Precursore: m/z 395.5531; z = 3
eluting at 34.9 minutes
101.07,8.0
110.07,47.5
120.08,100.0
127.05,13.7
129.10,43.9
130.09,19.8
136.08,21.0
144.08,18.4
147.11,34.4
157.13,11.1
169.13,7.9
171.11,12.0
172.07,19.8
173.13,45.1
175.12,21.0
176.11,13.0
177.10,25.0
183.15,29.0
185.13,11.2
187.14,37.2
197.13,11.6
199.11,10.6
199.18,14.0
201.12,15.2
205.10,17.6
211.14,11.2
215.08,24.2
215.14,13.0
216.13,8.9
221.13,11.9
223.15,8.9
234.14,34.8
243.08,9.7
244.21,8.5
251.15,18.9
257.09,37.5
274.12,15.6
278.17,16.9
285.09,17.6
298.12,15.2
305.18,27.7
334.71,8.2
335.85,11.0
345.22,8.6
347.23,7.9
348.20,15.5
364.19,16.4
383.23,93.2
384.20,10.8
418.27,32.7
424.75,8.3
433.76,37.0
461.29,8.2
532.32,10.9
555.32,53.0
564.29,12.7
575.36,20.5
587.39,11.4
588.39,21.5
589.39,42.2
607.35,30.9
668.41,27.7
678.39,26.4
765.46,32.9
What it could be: {"NGFTPLHIASK": 0.99}
Chemical formula: C54H85N15O15
Theoretical neutral mass: 1183.6350 Da
Error: +2.1 ppm
Explained intensity: 61%
Order not fixed by the main ion series: N1-G2
Matched peaks: y1+ 147.11, y2+ 234.14, y3+ 305.18, y4+ 418.27, y5+ 555.32, y5++ 278.17, y6+ 668.41, y6++ 334.71, y7+ 765.46, y7++ 383.23, y8++ 433.76, b2+ 172.07, y1-H2O+ 129.10, y1-NH3+ 130.09, y2-H2O+ 216.13, y4-NH3++ 201.12, y8-H2O++ 424.75, a2+ 144.08, int(IA-CO) 157.13, int(TP-CO) 171.11, int(GF-CO) 177.10, int(PL-CO) 183.15, int(IA) 185.13, int(TP) 199.11, int(GF) 205.10, int(PL) 211.14, int(LH-CO) 223.15, int(LH) 251.15, int(PLH) 348.20, int(PLHI) 461.29, int(PLHIA) 532.32, H immonium 110.07, F immonium 120.08

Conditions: The specimen is from Actinia fragacea. Recorded for this sample: material: nematocysts; extract: SDT buffer protein extract, trypsin digest. Proteolytic enzyme: trypsin. The peptides were measured on Q Exactive HF.